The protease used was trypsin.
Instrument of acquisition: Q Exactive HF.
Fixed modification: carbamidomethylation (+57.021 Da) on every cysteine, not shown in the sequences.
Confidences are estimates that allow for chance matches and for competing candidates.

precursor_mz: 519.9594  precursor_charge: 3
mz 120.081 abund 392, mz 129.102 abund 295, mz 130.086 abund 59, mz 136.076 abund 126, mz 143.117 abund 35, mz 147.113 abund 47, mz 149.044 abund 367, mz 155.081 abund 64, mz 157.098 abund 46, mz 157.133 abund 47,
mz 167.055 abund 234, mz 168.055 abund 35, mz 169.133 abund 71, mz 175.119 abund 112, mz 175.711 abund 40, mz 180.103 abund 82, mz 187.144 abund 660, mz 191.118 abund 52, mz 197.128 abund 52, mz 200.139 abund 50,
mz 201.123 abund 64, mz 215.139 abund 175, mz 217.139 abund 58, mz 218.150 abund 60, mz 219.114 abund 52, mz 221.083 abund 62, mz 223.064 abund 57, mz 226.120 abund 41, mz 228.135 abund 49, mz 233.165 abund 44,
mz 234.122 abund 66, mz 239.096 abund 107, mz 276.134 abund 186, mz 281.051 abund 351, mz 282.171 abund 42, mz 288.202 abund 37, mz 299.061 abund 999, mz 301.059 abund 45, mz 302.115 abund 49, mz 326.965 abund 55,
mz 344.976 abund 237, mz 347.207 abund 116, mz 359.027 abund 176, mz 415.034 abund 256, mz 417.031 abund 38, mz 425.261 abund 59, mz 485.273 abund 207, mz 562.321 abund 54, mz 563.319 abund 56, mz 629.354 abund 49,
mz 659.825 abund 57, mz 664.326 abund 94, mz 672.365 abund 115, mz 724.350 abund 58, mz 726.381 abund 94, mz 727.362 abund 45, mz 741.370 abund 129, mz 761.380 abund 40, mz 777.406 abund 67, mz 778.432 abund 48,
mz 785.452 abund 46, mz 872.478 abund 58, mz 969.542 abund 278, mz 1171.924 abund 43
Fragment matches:
mz,ion
187.144,a2+
120.081,Imm-F
129.102,y1-H2O+
969.542,y9+
485.273,y9++
276.134,int FAG
215.139,b2+
672.365,y6+
130.086,y1-NH3+
872.478,y8+
563.319,y11++
197.128,b2-H2O+
228.135,int AGV
147.113,y1+
785.452,y7+
First choice: TLFAGVPSLGENKPK
Conf.: 99%
Other candidates: none close
Modified residues: none | Theoretical neutral mass: 1556.8562 Da | Error: +0.1 ppm | Intensity explained: 34% | Neutral mass: 1556.856 Da